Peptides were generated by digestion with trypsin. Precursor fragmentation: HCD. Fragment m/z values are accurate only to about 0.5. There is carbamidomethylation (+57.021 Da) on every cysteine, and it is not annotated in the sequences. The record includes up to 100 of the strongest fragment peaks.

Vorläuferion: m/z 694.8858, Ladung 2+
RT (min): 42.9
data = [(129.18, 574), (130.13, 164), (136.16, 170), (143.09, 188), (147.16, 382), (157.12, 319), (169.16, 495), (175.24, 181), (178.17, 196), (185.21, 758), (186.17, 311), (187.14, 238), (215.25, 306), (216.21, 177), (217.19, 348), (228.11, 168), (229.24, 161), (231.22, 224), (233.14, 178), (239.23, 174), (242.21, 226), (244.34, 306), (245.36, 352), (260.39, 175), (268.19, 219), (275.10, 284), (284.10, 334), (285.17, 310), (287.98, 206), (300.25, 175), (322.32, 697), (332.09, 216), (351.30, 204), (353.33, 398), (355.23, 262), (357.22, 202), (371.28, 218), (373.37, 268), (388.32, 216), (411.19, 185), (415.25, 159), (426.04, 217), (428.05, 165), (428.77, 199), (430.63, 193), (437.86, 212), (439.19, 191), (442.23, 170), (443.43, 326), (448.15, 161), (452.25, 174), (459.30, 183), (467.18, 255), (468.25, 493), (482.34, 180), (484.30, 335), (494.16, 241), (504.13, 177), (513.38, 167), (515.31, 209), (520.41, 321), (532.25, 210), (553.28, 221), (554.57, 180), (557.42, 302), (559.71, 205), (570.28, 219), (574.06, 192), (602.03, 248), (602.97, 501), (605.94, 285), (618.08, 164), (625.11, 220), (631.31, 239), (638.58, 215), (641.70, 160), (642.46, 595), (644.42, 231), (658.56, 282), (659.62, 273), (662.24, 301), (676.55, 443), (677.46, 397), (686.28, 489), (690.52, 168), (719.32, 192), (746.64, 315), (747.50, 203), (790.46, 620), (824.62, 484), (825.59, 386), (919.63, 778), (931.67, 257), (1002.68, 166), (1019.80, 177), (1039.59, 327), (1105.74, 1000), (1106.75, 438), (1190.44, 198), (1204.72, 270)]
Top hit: LAVSVEDSEAIKK (very high, 99%)
PTMs: none
Formula: C60H105N15O22
Calculated monoisotopic mass: 1387.7559 Da
Precursor error: +0.9 ppm
Cleavages seen: 10 of 12
Protein's organism: Deinococcus radiodurans
Measured neutral mass: 1387.757 Da
Order not shown by the fragments: D7-E9
Matched peaks: 129.18 y1-H2O | 147.16 y1 | 157.12 a2 | 185.21 b2 | 275.10 y2 | 284.10 b3 | 353.33 b4-H2O | 371.28 b4 | 388.32 y3 | 452.25 b5-H2O | 459.30 y4 | 602.97 y11++ | 638.58 y12++ | 686.28 p-H2O++ | 790.46 y7 | 919.63 y8 | 1105.74 y10 | 1106.75 y10 M+1 | 1204.72 y11